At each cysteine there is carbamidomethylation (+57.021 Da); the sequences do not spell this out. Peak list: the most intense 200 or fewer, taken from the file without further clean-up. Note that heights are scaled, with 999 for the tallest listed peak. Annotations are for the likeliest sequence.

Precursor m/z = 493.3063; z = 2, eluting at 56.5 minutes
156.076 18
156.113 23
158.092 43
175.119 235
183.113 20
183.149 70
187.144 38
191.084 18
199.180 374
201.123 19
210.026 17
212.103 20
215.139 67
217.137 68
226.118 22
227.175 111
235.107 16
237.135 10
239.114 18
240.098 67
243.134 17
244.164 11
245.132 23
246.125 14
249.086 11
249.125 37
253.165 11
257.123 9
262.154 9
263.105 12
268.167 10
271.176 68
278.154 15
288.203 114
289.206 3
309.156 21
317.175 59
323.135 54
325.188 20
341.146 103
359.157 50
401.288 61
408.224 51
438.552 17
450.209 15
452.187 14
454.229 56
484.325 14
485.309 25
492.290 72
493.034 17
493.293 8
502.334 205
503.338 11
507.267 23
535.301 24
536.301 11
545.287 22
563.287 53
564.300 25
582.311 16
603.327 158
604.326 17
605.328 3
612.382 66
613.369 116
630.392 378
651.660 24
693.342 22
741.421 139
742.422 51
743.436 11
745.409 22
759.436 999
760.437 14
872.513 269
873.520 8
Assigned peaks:
175.119	y1
288.203	y2
401.288	y3
502.334	y4
630.392	y5
759.436	y6
872.513	y7
227.175	b2
158.092	y1-NH3
271.176	y2-NH3
484.325	y4-H2O
485.309	y4-NH3
612.382	y5-H2O
613.369	y5-NH3
741.421	y6-H2O
199.180	a2
187.144	int(TI-CO)
215.139	int(TI)
243.134	int(LE)
341.146	int(EQT-H2O)
359.157	int(EQT)
289.206	y2 isotope
503.338	y4 isotope
742.422	y6-H2O isotope
760.437	y6 isotope
873.520	y7 isotope
Best match: LLEQTILR (confident, 99%)
PTMs: none | Calculated monoisotopic mass: 984.5968 Da | Intensity explained: 72% | Bonds covered: 7 of 7 | Order not fixed by the main ion series: none

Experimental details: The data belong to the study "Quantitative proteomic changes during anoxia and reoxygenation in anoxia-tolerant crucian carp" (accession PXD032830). Sample details: organism: Carassius carassius. For digestion, trypsin was used. These spectra were measured on Q Exactive.